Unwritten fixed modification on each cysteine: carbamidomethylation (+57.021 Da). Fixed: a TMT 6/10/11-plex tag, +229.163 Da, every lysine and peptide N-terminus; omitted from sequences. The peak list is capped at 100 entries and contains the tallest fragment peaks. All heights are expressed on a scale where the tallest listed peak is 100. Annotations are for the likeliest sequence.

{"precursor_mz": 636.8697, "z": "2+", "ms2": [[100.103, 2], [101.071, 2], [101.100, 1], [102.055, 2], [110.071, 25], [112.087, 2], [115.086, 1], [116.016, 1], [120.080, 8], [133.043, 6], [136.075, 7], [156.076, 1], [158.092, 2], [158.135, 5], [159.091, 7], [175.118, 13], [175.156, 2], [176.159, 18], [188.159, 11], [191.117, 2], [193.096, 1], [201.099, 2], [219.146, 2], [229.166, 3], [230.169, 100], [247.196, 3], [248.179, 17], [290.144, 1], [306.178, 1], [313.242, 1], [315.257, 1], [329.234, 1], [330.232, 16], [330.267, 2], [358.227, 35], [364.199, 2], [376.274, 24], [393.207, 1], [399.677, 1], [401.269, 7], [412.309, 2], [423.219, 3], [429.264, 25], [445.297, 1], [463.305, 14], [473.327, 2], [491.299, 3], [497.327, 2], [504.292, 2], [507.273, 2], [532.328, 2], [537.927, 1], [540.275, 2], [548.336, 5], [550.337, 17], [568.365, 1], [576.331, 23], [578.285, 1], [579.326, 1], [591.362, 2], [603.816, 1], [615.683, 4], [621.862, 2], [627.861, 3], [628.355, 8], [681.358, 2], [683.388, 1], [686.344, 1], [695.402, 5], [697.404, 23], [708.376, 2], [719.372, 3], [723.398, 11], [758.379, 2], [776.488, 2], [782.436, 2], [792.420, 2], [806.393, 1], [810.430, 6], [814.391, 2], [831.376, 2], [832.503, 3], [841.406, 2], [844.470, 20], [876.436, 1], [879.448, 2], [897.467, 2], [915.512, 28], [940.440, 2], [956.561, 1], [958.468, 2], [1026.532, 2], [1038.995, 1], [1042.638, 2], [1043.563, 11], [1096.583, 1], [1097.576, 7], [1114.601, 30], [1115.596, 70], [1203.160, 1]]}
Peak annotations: 376.274 = y1 +K | 463.305 = y2 +S | 550.337 = y3 +S | 697.404 = y4 +F | 844.470 = y5 +F | 915.512 = y6 +A | 358.227 = b1 +Q | 429.264 = b2 +A | 576.331 = b3 +F | 723.398 = b4 +F | 810.430 = b5 +S | 897.467 = b6 +S | 445.297 = y2-H2O | 532.328 = y3-H2O | 792.420 = b5-H2O | 879.448 = b6-H2O | 330.232 = a1 | 401.269 = a2 | 548.336 = a3 | 695.402 = a4 | 782.436 = a5 | 627.861 = prec-H2O++ | 628.355 = prec-NH3++ | 101.071 = immonium Q | 120.080 = immonium F | 230.169 = intact tag
Interpretation: QAFFSSK
Probability correct: 0.99
PTMs: only the fixed ones; Molecular formula: C54[13C]8H95N11[15N]2O15; Calculated monoisotopic mass: 1271.7280 Da; Precursor mass error: -2.4 ppm; Matched intensity: 54%; Bond coverage: 6 of 6; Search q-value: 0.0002; Taxon: Nematostella vectensis; Neutral mass: 1271.725 Da

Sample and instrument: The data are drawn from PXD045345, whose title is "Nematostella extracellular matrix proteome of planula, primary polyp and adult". The sample was obtained from Nematostella vectensis. Recorded for this sample: material: decellularized mesoglea (extracellular matrix). Proteolysis: trypsin. The measurements were made on Q Exactive.